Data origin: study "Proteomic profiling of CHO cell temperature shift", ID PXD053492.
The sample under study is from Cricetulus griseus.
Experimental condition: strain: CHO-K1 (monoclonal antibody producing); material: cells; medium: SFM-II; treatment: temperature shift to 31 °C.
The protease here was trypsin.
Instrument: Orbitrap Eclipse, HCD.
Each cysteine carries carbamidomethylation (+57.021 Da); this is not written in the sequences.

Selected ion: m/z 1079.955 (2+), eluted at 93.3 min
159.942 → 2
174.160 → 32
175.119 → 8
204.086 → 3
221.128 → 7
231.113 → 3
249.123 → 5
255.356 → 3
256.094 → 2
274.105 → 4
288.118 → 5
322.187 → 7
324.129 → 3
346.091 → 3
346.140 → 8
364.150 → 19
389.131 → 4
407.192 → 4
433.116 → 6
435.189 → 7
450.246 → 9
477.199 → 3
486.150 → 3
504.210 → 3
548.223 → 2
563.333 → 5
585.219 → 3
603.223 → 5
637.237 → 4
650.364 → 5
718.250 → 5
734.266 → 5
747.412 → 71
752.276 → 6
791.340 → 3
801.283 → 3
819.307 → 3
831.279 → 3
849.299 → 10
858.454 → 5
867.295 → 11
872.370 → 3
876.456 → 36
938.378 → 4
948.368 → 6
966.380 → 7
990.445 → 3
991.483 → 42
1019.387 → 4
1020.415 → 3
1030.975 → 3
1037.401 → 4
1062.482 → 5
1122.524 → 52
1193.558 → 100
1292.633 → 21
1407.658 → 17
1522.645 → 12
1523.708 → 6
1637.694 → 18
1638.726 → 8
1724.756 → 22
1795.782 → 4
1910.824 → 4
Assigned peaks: y10 = 1193.558, y6 = 747.412, y9 = 1122.524, y8 = 991.483, y7 = 876.456, y15 = 1724.756, y11 = 1292.633, b3 = 364.150, y14 = 1637.694, y12 = 1407.658, b8 = 867.295, b8-18 = 849.299, y3 = 450.246, b3-18 = 346.140, y1 = 175.119, y2 = 322.187, a2 = 221.128, b4 = 435.189, b9 = 966.380, b9-18 = 948.368, b7 = 752.276, internal SDDD = 433.116, b2 = 249.123, y4 = 563.333, y7-18 = 858.454, b7-18 = 734.266, internal TDA = 288.118, y5 = 650.364, a4 = 407.192, y16 = 1795.782, internal DAS = 274.105, b10 = 1037.401, b10-18 = 1019.387, a9 = 938.378, y17 = 1910.824, b6 = 637.237, internal DASD = 389.131, b2-18 = 231.113, b5-18 = 504.210, internal DDD = 346.091, internal DAS-18 = 256.094
Candidate: FTDASDDDVAMDEPSLQFR (prob. 90%)
Elemental formula: C91H135N23O36S; Intensity explained: 83%; Bond coverage: 17 of 18; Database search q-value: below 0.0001; Order not shown by the fragments: F1-T2